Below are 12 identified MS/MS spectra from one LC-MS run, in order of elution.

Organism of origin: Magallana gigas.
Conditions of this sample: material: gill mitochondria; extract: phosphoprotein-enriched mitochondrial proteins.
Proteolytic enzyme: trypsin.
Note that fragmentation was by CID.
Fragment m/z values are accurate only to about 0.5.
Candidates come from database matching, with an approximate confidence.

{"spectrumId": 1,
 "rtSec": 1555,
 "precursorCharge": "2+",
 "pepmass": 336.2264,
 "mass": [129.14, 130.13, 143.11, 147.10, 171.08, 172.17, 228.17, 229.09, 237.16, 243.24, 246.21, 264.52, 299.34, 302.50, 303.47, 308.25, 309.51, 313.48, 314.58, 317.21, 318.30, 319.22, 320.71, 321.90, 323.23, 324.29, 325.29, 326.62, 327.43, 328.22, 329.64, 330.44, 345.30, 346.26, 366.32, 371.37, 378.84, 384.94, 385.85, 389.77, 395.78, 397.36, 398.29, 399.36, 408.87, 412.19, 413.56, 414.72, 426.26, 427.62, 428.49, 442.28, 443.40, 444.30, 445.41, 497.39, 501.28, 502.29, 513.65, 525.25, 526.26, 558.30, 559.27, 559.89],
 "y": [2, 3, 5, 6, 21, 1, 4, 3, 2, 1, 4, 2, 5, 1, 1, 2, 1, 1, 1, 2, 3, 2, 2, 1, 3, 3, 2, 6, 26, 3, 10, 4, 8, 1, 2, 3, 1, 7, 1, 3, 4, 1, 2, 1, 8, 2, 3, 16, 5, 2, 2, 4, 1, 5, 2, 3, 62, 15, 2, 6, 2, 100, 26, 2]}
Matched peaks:
129.14 → y(1)-H2O
143.11 → a(2)
147.10 → y(1)
171.08 → b(2)
246.21 → y(2)
327.43 → parent-H2O^2
345.30 → y(3)
398.29 → a(5)
426.26 → b(5)
444.30 → y(4)
445.41 → y(4)+i
501.28 → y(5)
502.29 → y(5)+i
525.25 → b(6)
526.26 → b(6)+i
558.30 → y(6)
559.27 → y(6)+i
Candidates, best first:
1) LGGVVVK	0.99

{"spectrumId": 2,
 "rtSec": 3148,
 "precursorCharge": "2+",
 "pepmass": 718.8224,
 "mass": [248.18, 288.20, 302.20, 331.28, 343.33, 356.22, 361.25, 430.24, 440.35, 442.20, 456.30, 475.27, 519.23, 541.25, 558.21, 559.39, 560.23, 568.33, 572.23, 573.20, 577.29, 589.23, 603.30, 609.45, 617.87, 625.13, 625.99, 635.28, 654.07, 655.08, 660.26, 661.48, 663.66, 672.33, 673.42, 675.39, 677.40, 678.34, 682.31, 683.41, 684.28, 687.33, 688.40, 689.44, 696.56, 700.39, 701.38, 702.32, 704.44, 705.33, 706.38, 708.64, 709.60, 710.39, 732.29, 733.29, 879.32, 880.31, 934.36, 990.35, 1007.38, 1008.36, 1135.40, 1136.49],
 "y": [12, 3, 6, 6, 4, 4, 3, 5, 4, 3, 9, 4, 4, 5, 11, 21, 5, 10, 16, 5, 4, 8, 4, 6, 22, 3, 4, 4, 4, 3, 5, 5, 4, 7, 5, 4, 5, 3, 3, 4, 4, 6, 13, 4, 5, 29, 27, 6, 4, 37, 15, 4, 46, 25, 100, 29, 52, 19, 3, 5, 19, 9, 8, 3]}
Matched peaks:
302.20 → b(3)
361.25 → y(3)
430.24 → b(4)
475.27 → y(4)
541.25 → b(5)-NH3
558.21 → b(5)
559.39 → y(9)-H2O^2
568.33 → y(9)^2
617.87 → y(10)^2
635.28 → y(5)
687.33 → b(6)-H2O
705.33 → b(6)
706.38 → b(6)+i
709.60 → parent-H2O^2
732.29 → y(6)
733.29 → y(6)+i
879.32 → y(7)
880.31 → y(7)+i
934.36 → a(8)
990.35 → y(8)-NH3
1007.38 → y(8)
1008.36 → y(8)+i
1135.40 → y(9)
1136.49 → y(9)+i
Candidates, best first:
1) MAVQQFPC[Carbamidomethyl]NEGR	0.99

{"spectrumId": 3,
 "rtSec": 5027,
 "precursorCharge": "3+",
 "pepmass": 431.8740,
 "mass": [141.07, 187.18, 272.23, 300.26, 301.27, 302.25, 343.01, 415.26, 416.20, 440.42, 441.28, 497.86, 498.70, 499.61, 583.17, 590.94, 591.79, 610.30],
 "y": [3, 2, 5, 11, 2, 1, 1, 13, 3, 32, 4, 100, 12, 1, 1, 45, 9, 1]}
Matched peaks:
272.23 → a(2)
300.26 → b(2)
415.26 → b(3)
416.20 → b(3)+i
440.42 → y(7)^2
497.86 → y(8)^2
590.94 → y(9)^2
610.30 → y(5)
Candidates, best first:
1) LWDIRDGMC[Carbamidomethyl]K	0.90

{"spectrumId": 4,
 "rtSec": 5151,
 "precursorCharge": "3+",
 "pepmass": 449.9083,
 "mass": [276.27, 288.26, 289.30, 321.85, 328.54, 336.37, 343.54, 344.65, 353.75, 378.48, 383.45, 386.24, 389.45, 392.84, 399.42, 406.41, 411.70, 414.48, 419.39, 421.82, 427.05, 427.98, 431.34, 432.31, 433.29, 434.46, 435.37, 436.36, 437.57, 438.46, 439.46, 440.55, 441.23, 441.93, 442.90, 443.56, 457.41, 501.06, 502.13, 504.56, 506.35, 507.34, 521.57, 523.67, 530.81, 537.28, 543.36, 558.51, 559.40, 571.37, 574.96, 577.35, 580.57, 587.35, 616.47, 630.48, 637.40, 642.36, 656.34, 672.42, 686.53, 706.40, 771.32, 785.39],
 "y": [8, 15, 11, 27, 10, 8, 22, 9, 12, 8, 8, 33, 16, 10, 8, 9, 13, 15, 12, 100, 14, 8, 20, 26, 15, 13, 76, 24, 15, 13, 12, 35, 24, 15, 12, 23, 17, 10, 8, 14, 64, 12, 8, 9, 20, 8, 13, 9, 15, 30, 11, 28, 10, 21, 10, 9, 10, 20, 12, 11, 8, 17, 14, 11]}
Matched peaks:
288.26 → y(2)
321.85 → b(6)^2
353.75 → y(6)^2
386.24 → b(7)^2
389.45 → y(7)^2
421.82 → b(8)^2
435.37 → y(3)
436.36 → y(3)+i
457.41 → b(9)^2
506.35 → y(4)
507.34 → y(4)+i
530.81 → b(10)^2
559.40 → y(5)-H2O
571.37 → b(5)
577.35 → y(5)
587.35 → b(11)^2
642.36 → b(6)
706.40 → y(6)
771.32 → b(7)
Candidates, best first:
1) KMPDVAEAAFLR	0.99

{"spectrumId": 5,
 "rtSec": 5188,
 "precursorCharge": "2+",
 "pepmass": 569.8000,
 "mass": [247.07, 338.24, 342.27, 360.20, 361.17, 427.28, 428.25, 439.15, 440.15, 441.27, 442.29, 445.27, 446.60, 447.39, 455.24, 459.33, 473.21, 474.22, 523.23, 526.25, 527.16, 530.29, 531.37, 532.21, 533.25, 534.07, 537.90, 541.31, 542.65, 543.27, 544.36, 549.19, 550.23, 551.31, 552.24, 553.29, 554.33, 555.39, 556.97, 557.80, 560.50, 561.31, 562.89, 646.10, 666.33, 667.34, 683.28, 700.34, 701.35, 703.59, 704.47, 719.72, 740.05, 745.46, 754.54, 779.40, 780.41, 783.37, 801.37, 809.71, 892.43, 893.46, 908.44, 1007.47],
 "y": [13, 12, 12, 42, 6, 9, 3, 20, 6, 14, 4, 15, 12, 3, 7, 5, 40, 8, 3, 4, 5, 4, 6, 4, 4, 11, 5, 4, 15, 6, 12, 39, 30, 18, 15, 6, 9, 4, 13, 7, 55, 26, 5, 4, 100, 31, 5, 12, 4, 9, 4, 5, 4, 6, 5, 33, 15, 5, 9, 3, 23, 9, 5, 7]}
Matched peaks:
247.07 → b(2)
338.24 → y(2)
342.27 → b(3)-H2O
360.20 → b(3)
361.17 → b(3)+i
439.15 → y(3)
440.15 → y(3)+i
455.24 → b(4)-H2O
473.21 → b(4)
474.22 → b(4)+i
554.33 → b(5)-H2O
555.39 → b(5)-H2O+i
560.50 → parent-H2O^2
666.33 → y(5)
667.34 → y(5)+i
683.28 → b(6)-NH3
700.34 → b(6)
701.35 → b(6)+i
779.40 → y(6)
780.41 → y(6)+i
783.37 → b(7)-H2O
801.37 → b(7)
892.43 → y(7)
893.46 → y(7)+i
1007.47 → y(8)
Candidates, best first:
1) MDLLVQTYR	0.99

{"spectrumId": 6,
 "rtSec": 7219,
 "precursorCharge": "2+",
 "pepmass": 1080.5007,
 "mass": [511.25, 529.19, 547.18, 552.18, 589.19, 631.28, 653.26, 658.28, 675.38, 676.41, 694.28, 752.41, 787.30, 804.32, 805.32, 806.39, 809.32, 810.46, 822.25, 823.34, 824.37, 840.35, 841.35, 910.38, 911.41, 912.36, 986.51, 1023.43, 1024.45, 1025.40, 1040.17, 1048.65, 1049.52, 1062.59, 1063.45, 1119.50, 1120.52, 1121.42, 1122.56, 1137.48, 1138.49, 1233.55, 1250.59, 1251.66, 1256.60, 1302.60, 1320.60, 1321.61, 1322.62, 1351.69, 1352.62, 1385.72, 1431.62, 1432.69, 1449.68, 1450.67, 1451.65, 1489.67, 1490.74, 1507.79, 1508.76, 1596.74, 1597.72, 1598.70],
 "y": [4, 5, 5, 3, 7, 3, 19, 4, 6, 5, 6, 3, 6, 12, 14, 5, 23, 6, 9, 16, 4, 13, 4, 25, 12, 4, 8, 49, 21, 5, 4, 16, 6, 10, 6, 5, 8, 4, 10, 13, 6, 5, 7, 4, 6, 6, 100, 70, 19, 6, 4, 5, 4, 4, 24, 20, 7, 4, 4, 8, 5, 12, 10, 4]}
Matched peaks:
547.18 → b(6)-NH3
552.18 → y(4)
653.26 → y(5)
694.28 → b(7)-NH3
752.41 → y(6)
809.32 → y(7)
810.46 → y(7)+i
822.25 → b(8)-H2O
823.34 → b(8)-NH3
824.37 → b(8)-NH3+i
840.35 → b(8)
841.35 → b(8)+i
910.38 → y(8)
911.41 → y(8)+i
986.51 → y(18)^2
1023.43 → y(9)
1024.45 → y(9)+i
1119.50 → b(11)-H2O
1120.52 → b(11)-NH3
1121.42 → b(11)-NH3+i
1122.56 → y(10)
1137.48 → b(11)
1138.49 → b(11)+i
1233.55 → b(12)-NH3
1250.59 → b(12)
1251.66 → b(12)+i
1302.60 → y(12)-H2O
1320.60 → y(12)
1321.61 → y(12)+i
1351.69 → b(13)
1352.62 → b(13)+i
1431.62 → y(13)-H2O
1449.68 → y(13)
1450.67 → y(13)+i
1489.67 → b(15)-H2O
1490.74 → b(15)-NH3
1507.79 → b(15)
1508.76 → b(15)+i
1596.74 → y(14)
1597.72 → y(14)+i
Candidates, best first:
1) STGGNFFEPTVLTGVTDDM[Oxidation]R	0.99

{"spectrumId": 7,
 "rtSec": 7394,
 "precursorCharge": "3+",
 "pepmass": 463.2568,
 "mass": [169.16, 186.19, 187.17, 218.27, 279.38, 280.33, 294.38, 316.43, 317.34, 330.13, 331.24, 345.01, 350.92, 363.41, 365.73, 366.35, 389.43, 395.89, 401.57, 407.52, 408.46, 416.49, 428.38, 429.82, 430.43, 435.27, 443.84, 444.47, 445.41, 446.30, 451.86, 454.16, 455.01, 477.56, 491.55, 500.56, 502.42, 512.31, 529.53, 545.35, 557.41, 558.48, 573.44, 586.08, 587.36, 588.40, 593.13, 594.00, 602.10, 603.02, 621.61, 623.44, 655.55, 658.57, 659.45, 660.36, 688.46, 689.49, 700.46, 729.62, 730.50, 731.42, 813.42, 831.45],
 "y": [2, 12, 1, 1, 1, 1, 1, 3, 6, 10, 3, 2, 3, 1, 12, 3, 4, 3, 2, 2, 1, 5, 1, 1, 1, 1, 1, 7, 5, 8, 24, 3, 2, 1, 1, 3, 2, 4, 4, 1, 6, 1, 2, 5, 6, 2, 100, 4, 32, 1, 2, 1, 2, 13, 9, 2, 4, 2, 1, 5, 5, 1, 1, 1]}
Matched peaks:
169.16 → b(2)-NH3
186.19 → b(2)
330.13 → y(6)^2 or b(6)^2
365.73 → b(7)^2 or y(7)^2
416.49 → b(8)^2
444.47 → y(4)
512.31 → b(5)
529.53 → b(10)^2
586.08 → b(11)^2
593.13 → y(11)-H2O^2
602.10 → y(11)^2
621.61 → b(12)^2
658.57 → y(6)
729.62 → y(7)
Candidates, best first:
1) ANPNDFATLLLAK	0.99

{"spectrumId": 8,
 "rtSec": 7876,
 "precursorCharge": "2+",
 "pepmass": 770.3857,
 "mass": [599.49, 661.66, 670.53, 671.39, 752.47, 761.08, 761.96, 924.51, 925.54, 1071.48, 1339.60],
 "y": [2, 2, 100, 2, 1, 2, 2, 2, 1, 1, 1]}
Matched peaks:
670.53 → y(11)^2
924.51 → y(7)
925.54 → y(7)+i
Candidates, best first:
1) SLPGNFFC[Carbamidomethyl]LDTLR	0.90

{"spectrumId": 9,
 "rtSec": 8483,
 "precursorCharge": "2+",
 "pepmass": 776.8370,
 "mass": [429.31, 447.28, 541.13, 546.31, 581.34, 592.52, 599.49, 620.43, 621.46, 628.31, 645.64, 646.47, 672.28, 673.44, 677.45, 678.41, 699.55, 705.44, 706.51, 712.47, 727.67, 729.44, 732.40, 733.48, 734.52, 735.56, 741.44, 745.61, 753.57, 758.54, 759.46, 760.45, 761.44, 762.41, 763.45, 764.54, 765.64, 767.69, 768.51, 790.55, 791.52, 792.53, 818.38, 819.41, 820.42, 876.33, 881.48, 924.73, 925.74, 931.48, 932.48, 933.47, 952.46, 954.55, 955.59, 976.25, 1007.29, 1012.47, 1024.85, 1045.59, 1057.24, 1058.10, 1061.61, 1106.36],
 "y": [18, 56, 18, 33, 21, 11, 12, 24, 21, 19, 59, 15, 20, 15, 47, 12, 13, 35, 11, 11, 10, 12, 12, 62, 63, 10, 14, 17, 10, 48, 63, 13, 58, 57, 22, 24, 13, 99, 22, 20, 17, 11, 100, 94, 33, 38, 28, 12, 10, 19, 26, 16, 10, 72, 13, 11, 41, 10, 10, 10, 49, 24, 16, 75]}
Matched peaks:
447.28 → y(4)
541.13 → b(5)
546.31 → y(5)
628.31 → y(12)^2
672.28 → b(6)
677.45 → y(6)
678.41 → y(6)+i
767.69 → parent-H2O^2
876.33 → b(8)
881.48 → y(8)
1007.29 → b(9)
1012.47 → y(9)
1106.36 → b(10)
Candidates, best first:
1) [Gln->pyro-Glu]-QWAGDMGFMVGTNR	0.99

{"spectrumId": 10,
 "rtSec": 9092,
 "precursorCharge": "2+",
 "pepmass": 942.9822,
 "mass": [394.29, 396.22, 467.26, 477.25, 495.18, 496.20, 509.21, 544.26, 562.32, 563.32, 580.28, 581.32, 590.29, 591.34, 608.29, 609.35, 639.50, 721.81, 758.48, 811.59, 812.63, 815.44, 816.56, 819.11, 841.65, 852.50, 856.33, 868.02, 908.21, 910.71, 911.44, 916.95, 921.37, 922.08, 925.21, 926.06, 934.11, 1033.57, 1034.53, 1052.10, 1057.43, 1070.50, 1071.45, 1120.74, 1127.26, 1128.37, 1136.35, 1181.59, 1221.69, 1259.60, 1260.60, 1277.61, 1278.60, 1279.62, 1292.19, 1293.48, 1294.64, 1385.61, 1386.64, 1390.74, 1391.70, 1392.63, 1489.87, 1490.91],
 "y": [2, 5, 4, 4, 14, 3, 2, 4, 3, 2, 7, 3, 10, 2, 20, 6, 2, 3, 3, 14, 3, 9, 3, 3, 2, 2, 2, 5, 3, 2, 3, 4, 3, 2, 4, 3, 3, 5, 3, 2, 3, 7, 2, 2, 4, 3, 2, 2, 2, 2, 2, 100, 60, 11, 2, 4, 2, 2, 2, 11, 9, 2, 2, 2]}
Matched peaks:
396.22 → b(3)
467.26 → a(4)
477.25 → b(4)-H2O
495.18 → b(4)
496.20 → b(4)+i
544.26 → y(6)-H2O
562.32 → y(6)
580.28 → a(5)
590.29 → b(5)-H2O
591.34 → b(5)-H2O+i
608.29 → b(5)
609.35 → b(5)+i
639.50 → y(13)^2
758.48 → y(8)
815.44 → y(9)
816.56 → y(9)+i
819.11 → y(16)^2
911.44 → a(8)
921.37 → b(8)-H2O
934.11 → parent-H2O^2
1033.57 → y(11)
1034.53 → y(11)+i
1070.50 → b(9)
1071.45 → b(9)+i
1259.60 → y(13)-H2O
1277.61 → y(13)
1278.60 → y(13)+i
1390.74 → y(14)
1391.70 → y(14)+i
1489.87 → y(15)
1490.91 → y(15)+i
Candidates, best first:
1) TM[Oxidation]FVIPFSMGPVGSALSK	0.90

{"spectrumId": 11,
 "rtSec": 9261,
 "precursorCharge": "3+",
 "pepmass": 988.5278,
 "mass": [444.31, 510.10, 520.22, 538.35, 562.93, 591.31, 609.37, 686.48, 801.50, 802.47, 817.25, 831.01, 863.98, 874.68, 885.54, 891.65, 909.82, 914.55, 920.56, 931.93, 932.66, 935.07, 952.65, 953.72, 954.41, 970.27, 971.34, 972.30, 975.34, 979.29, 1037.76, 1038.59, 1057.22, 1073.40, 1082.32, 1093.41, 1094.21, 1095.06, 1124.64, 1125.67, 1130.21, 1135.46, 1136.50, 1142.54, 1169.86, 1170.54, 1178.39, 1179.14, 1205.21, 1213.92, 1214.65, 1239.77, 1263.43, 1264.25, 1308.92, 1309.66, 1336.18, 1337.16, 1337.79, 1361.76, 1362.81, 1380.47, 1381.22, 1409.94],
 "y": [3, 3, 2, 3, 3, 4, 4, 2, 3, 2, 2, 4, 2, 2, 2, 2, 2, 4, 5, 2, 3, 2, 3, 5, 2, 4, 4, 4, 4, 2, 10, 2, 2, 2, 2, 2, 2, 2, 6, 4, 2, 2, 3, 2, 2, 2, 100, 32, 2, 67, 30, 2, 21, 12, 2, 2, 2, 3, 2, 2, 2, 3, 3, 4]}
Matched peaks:
444.31 → y(4)
538.35 → b(5)
562.93 → y(10)^2
591.31 → b(6)-H2O
609.37 → b(6)
686.48 → y(6)
801.50 → y(7)
802.47 → y(7)+i
914.55 → y(8)
952.65 → y(17)^2
1037.76 → y(19)^2
1094.21 → y(20)^2
1124.64 → y(10)
1125.67 → y(10)+i
1178.39 → y(22)^2
1213.92 → y(23)^2
1263.43 → y(24)^2
1380.47 → y(26)^2
Candidates, best first:
1) GFSFVAPALLGEDNHVANPILDNQIALK	0.99

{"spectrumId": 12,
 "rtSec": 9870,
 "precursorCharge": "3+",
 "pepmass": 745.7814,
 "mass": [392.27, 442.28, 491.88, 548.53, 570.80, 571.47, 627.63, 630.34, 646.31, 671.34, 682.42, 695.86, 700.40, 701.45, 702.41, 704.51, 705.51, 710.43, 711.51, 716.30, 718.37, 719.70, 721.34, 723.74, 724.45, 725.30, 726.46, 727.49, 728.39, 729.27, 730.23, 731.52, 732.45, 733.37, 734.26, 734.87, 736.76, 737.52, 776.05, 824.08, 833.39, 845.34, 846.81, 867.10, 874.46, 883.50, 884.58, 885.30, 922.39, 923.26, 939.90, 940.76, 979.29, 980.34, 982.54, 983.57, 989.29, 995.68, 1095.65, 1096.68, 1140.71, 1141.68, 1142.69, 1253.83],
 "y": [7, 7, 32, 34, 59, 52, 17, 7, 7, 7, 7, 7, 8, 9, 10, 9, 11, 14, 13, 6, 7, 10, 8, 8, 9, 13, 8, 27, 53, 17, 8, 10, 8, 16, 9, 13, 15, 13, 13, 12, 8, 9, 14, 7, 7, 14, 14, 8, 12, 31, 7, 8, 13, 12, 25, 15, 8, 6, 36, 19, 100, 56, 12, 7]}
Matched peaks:
392.27 → b(3)
491.88 → b(9)^2
548.53 → b(10)^2
570.80 → y(10)^2
627.63 → y(11)^2
702.41 → y(6)-H2O or b(13)^2
733.37 → y(13)^2
824.08 → b(15)^2
833.39 → y(7)
883.50 → b(8)
922.39 → y(17)^2
979.29 → y(18)^2
982.54 → b(9)
983.57 → b(9)+i
1095.65 → b(10)
1096.68 → b(10)+i
1140.71 → y(10)
1141.68 → y(10)+i
1253.83 → y(11)
Candidates, best first:
1) MFLPAPILVIPPIIMSLLEK	0.90